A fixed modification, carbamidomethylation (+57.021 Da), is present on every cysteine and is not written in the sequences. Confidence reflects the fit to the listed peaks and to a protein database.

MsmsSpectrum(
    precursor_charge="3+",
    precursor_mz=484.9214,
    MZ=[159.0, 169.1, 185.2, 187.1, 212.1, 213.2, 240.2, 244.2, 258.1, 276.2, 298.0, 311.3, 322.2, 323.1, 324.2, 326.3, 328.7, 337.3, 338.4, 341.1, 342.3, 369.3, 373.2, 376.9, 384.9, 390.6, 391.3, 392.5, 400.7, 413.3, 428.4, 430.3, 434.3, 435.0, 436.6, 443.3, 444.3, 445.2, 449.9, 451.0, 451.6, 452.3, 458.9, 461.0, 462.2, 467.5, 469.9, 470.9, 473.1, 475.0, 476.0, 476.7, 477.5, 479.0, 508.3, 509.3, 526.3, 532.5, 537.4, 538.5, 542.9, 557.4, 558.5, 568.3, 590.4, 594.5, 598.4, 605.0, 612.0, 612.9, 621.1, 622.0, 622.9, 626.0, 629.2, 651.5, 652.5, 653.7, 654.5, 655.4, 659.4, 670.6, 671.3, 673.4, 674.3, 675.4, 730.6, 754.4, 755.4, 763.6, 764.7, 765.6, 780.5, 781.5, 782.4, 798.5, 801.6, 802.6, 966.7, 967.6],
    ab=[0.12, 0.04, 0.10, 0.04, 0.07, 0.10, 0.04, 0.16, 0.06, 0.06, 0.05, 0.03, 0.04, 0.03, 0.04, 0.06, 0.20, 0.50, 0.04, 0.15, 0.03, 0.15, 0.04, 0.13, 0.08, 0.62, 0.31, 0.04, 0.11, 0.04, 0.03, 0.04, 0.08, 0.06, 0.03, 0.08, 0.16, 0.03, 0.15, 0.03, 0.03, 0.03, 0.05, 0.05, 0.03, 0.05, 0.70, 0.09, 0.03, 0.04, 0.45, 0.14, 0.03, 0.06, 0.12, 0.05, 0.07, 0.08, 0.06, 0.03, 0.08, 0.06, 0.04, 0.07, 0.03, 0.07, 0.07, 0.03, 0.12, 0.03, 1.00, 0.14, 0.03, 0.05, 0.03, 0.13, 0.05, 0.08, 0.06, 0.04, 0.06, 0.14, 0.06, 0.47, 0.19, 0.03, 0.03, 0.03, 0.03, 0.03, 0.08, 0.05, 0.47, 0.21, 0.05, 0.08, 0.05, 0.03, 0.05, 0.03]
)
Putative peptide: LVRPAGGEWPNEK
Reliability: firm, 99%
Alternatives: n/a
Monoisotopic mass: 1451.7521 Da
Precursor mass error: -6.7 ppm
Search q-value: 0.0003
Source protein: tRNA/rRNA methyltransferase SpoU type domain-containing protein (CHLRE_07g352300v5, A0A2K3DLD9)
Location: 120-132
Protein's organism: Chlamydomonas reinhardtii
Precursor neutral mass: 1451.742 Da
Order not fixed by the main ion series: P4-A5, E12-K13
Peak identities: 159.0: imm. W | 185.2: b3^2 or a2 | 213.2: b2 | 244.2: y4^2 | 276.2: y2 | 337.3: y5^2 | 369.3: b3 | 390.6: b8^2 | 449.9: y8-18^2 | 532.5: b10^2 | 537.4: b5 | 594.5: b6 | 612.0: y11-18^2 | 621.1: y11^2 | 651.5: b7 | 652.5: b7 iso1 | 670.6: y12^2 | 673.4: y5 | 674.3: y5 iso1 | 780.5: b8 | 781.5: b8 iso1 | 966.7: b9 | 967.6: b9 iso1

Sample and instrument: Sample: Chlamydomonas reinhardtii. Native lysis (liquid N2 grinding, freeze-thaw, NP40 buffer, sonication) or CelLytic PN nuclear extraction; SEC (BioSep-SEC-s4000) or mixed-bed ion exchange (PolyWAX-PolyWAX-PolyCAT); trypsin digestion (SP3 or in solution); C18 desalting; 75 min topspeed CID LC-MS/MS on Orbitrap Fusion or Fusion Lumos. The sample: run type: fraction series; strain: UTEX 2337 (cell wall-less); material: whole cells; extract: nuclear extract (CelLytic PN kit); method: size exclusion fractionation (BioSep-SEC-s4000), Orbitrap Fusion; fraction: 34. Cleavage enzyme: trypsin. Fragments were measured at unit resolution, so match them within 0.5 m/z.